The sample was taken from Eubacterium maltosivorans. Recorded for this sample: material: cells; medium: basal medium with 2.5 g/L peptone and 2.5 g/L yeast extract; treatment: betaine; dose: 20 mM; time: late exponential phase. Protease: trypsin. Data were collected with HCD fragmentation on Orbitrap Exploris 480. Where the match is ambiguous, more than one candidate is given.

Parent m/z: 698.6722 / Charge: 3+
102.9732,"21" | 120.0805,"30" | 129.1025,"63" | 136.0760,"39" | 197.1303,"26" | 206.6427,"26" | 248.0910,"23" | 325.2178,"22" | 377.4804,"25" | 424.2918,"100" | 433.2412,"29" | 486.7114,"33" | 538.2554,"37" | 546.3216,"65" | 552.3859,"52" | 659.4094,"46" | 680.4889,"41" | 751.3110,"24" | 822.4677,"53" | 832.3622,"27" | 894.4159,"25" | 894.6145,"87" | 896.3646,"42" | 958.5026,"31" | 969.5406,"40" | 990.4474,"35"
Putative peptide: RYM[Oxidation]AENDTQFYIINATK - 90%
Precursor mass error: +2.9 ppm | Share of listed intensity explained: 42% | Bond coverage: 6 of 16 | Taxon: Eubacterium maltosivorans
Peak labels: 546.3216 y5, 129.1025 y1-H2O, 822.4677 y7, 659.4094 y6, 896.3646 b7, 969.5406 y8, 136.0760 Imm-Y, 120.0805 Imm-F, 433.2412 y4, 832.3622 b7-CH4SO